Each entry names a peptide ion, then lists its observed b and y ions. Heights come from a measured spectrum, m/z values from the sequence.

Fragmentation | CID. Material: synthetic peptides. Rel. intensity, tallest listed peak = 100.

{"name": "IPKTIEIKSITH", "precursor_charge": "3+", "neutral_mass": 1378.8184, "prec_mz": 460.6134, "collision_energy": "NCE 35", "peakList": [[156.0768, 12, "y1"], [211.1441, 6, "b2"], [257.1244, 12, "y2"], [293.1714, 6, "y5^2"], [349.7134, 100, "y6^2"], [370.2085, 4, "y3"], [398.2524, 2, "b7^2"], [414.2347, 2, "y7^2"], [440.2867, 8, "b4"], [470.7767, 2, "y8^2"], [521.3006, 29, "y9^2"], [553.3708, 2, "b5"], [562.3579, 2, "b10^2"], [585.3355, 76, "y5"], [612.8817, 22, "b11^2"], [633.8745, 94, "y11^2"], [682.4134, 43, "b6"], [698.4196, 4, "y6"], [795.4974, 10, "b7"], [827.4622, 4, "y7"], [1041.5939, 4, "y9"]]}

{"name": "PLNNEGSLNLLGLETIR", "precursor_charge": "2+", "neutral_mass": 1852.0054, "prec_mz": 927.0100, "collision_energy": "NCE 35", "peakList": [[288.2030, 2, "y2"], [325.1870, 5, "b3"], [389.2507, 12, "y3"], [439.2299, 6, "b4"], [518.2933, 22, "y4"], [568.2725, 14, "b5"], [614.8666, 2, "y11^2"], [625.2940, 3, "b6"], [631.3774, 13, "y5"], [688.3988, 100, "y6"], [712.3260, 1, "b7"], [764.9201, 2, "y14^2"], [801.4828, 48, "y7"], [821.9416, 4, "y15^2"], [825.4101, 5, "b8"], [878.4836, 4, "y16^2"], [914.5670, 21, "y8"], [939.4531, 3, "b9"], [1028.6099, 51, "y9"], [1052.5371, 10, "b10"], [1141.6940, 22, "y10"], [1165.6212, 12, "b11"], [1222.6426, 3, "b12"], [1228.7260, 15, "y11"], [1285.7474, 65, "y12"], [1335.7267, 7, "b13"], [1414.7900, 14, "y13"], [1464.7693, 4, "b14"], [1528.8330, 10, "y14"], [1565.8170, 1, "b15"], [1642.8759, 7, "y15"], [1678.9010, 2, "b16"]]}

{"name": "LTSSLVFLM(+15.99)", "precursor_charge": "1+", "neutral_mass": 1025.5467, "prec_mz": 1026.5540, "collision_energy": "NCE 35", "peakList": [[302.1711, 7, "b3"], [389.2031, 10, "b4"], [426.2057, 56, "y3"], [502.2871, 4, "b5"], [525.2741, 23, "y4"], [601.3555, 40, "b6"], [638.3582, 6, "y5"], [725.3902, 90, "y6"], [748.4240, 48, "b7"], [812.4222, 19, "y7"], [861.5081, 100, "b8"]]}

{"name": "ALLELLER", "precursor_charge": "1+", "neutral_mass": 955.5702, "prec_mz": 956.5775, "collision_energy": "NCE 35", "peakList": [[298.2125, 7, "b3"], [304.1616, 2, "y2"], [417.2456, 5, "y3"], [427.2551, 28, "b4"], [530.3297, 100, "y4"], [540.3392, 31, "b5"], [653.4232, 16, "b6"], [659.3723, 5, "y5"], [772.4564, 10, "y6"], [782.4658, 8, "b7"], [885.5404, 5, "y7"]]}

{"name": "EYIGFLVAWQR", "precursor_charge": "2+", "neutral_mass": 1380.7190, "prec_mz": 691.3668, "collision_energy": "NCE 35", "peakList": [[293.1132, 8, "b2"], [303.1775, 15, "y2"], [406.1973, 4, "b3"], [460.2610, 2, "y7^2"], [463.2187, 3, "b4"], [488.7718, 3, "y8^2"], [489.2568, 62, "y3"], [545.3138, 22, "y9^2"], [560.2939, 100, "y4"], [610.2871, 16, "b5"], [626.8455, 9, "y10^2"], [659.3624, 63, "y5"], [723.3712, 20, "b6"], [772.4464, 54, "y6"], [822.4396, 37, "b7"], [893.4767, 34, "b8"], [919.5148, 14, "y7"], [976.5363, 41, "y8"], [1079.5560, 14, "b9"], [1089.6204, 14, "y9"], [1207.6146, 11, "b10"]]}

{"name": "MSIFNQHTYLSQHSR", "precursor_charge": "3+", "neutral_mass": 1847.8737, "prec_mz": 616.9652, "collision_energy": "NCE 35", "peakList": [[219.0798, 3, "b2"], [262.1510, 2, "y2"], [332.1638, 3, "b3"], [364.1959, 1, "y6^2"], [399.2099, 3, "y3"], [479.2323, 2, "b4"], [480.2238, 1, "b8^2"], [496.2514, 2, "y8^2"], [527.2685, 3, "y4"], [561.7555, 3, "b9^2"], [564.7809, 7, "y9^2"], [593.2752, 2, "b5"], [628.8102, 2, "y10^2"], [685.8316, 23, "y11^2"], [725.8428, 2, "b12^2"], [727.3846, 7, "y6"], [759.3658, 100, "y12^2"], [794.3723, 2, "b13^2"], [815.9079, 76, "y13^2"], [859.4239, 85, "y14^2"], [890.4479, 5, "y7"], [991.4955, 2, "y8"]]}

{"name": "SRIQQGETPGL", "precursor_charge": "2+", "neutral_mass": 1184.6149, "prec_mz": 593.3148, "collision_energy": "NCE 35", "peakList": [[244.1404, 1, "b2"], [286.1761, 68, "y3"], [387.2238, 31, "y4"], [450.7303, 1, "b8^2"], [485.2831, 7, "b4"], [499.2567, 3, "b9^2"], [527.7675, 12, "b10^2"], [573.2878, 4, "y6"], [613.3416, 9, "b5"], [670.3631, 1, "b6"], [701.3464, 4, "y7"], [799.4057, 34, "b7"], [900.4534, 100, "b8"], [942.4891, 2, "y9"], [1054.5276, 1, "b10"]]}